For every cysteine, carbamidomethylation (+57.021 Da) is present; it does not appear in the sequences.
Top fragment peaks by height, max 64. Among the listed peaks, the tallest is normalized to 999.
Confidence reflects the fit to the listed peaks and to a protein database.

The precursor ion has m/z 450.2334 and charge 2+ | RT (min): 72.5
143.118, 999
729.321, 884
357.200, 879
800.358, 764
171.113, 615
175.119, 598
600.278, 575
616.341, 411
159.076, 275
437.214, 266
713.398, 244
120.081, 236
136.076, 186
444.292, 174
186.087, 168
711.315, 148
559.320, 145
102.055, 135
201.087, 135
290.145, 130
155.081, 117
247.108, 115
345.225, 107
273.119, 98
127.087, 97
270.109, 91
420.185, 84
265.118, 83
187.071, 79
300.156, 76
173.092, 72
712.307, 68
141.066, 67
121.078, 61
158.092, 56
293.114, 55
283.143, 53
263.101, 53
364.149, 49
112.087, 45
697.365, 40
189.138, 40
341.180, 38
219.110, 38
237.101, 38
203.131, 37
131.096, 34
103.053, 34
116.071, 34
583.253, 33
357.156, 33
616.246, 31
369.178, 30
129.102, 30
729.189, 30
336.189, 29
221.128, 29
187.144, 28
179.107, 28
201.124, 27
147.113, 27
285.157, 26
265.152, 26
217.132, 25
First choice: DAPGDVGLR, 0.99
Modified residues: none
Share of listed intensity explained: 31%
Bond coverage: 6 of 8
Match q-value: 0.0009
Protein's organism: Physcomitrium patens
Explained peaks: R-NH3 immonium = 112.087 | y1-NH3 = 158.092 | a2 = 159.076 | y1 = 175.119 | b2 = 187.071 | internal PGD = 270.109 | y3 = 345.225 | y7²⁺ = 357.200 | internal PGDV = 369.178 | y4 = 444.292 | y5 = 559.320 | y6 = 616.341 | y7 = 713.398
Looks chimeric with: VAEYFDR, 2+, precursor 450.22. Ions: b2 = 171.113 | y2 = 290.145 | b3 = 300.156 | y3 = 437.214 | y4 = 600.278 | y5 = 729.321 | y6 = 800.358

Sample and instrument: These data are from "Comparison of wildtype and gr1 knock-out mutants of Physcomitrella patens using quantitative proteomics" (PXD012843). Taxonomy: Physcomitrium patens. The sample: material: protonema; treatment: high light; time: 1 h; mixed genotypes: wild type background (plastid roGFP2 sensor line) and gr1 knockout. Digested with trypsin. Mass spectrometer Q Exactive, fragmentation HCD.